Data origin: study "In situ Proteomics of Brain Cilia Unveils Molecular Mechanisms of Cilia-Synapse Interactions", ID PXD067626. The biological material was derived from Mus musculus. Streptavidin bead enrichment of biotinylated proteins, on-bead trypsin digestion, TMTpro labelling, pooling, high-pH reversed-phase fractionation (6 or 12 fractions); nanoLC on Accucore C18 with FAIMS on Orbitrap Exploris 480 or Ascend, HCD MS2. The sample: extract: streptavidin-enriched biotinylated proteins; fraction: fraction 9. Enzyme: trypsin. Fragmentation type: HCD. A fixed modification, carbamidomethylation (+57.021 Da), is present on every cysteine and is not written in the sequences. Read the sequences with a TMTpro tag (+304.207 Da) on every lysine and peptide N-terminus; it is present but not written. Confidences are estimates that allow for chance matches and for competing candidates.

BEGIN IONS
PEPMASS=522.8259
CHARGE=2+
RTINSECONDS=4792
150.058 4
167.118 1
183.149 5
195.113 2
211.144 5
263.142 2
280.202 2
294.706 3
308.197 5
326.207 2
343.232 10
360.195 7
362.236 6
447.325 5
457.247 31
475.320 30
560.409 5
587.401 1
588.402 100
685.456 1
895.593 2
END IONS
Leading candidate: GILPPLM
Confidence: 99%
Molecular formula: C43[13C]7H86N8[15N]2O11S
Calculated mass: 1043.6374 Da
Mass error: -0.1 ppm
Intensity explained: 92%
Bonds covered: 6 of 6
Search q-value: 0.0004
Organism: Mus musculus
Precursor neutral mass: 1043.637 Da
What each peak is: 150.058 is y1, 167.118 is PP-CO internal, 183.149 is LP-CO internal, 195.113 is PP internal, 211.144 is LP internal, 263.142 is y2, 308.197 is LPP internal, 360.195 is y3, 362.236 is b1, 447.325 is a2, 457.247 is y4, 475.320 is b2, 560.409 is a3, 588.402 is b3, 685.456 is b4, 895.593 is b6